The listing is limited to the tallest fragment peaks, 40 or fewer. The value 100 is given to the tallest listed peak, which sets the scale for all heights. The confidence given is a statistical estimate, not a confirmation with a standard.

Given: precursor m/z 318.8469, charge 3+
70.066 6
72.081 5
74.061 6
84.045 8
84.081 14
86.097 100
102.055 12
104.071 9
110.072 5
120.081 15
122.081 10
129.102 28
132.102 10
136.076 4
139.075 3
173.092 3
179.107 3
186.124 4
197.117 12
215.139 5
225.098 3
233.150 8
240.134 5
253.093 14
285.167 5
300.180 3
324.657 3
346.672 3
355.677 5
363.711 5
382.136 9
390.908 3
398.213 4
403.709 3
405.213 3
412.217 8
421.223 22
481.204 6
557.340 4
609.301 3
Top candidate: KEVTHDLL [more likely than not, 70%]; else LDHEVKTL [less likely, 15%]
Different peptides fit this precursor.
Peak assignments (top candidate):
70.066 6 unassigned
72.081 5 imm(V)
74.061 6 imm(T)
84.045 8 imm(E-H2O)
84.081 14 imm(K-NH3)
86.097 100 imm(L/I)
102.055 12 imm(E)
104.071 9 unassigned
110.072 5 imm(H)
120.081 15 unassigned
122.081 10 unassigned
129.102 28 unassigned
132.102 10 y1
136.076 4 unassigned
139.075 3 unassigned
173.092 3 unassigned
179.107 3 unassigned
186.124 4 unassigned
197.117 12 unassigned
215.139 5 unassigned
225.098 3 unassigned
233.150 8 unassigned
240.134 5 b2-H2O
253.093 14 unassigned
285.167 5 unassigned
300.180 3 unassigned
324.657 3 unassigned
346.672 3 b6-H2O²⁺
355.677 5 b6²⁺
363.711 5 unassigned
382.136 9 unassigned
390.908 3 unassigned
398.213 4 unassigned
403.709 3 b7-NH3²⁺
405.213 3 unassigned
412.217 8 b7²⁺
421.223 22 unassigned
481.204 6 unassigned
557.340 4 unassigned
609.301 3 unassigned

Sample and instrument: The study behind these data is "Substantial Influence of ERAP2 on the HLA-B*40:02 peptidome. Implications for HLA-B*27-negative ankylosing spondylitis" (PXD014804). The sample was prepared from Homo sapiens. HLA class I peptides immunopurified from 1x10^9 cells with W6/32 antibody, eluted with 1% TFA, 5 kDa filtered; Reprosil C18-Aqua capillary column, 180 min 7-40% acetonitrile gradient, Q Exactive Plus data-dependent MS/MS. Sample conditions: strain: HMy2.C1R transfected with HLA-B*40:02; material: B lymphoblastoid cells; extract: HLA class I-bound peptides (W6/32 immunoaffinity, acid elution). Prep note: protease digestion skipped. For these spectra the fragmentation method was HCD.